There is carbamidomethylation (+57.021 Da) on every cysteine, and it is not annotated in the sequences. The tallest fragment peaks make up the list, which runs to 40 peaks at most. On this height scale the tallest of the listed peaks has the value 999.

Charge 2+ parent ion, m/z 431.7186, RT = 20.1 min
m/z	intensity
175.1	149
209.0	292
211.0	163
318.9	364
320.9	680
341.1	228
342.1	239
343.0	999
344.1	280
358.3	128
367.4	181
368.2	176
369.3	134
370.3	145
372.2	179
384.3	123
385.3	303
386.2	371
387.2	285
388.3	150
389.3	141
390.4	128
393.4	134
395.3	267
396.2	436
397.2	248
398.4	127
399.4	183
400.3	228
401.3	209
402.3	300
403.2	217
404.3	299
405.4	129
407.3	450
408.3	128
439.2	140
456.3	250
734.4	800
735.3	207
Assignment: KPDDYPK - 95%
PTMs: none
Monoisotopic mass: 861.4232 Da
Matched intensity: 21%
Cleavages seen: 3 of 6
Neutral mass: 861.423 Da
Peak annotations:
  734.4 y6
  407.3 y3
  456.3 b4
  341.1 b3
  735.3 y6 isotope
  439.2 b4-NH3
  408.3 y3 isotope

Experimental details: Source species: Trypanosoma cruzi Dm28c. Sample details: strain: Dm28c; genotype: wild type. The protease here was trypsin. Acquisition instrument: LTQ Orbitrap XL ETD. Fragments were measured at unit resolution, so match them within 0.5 m/z.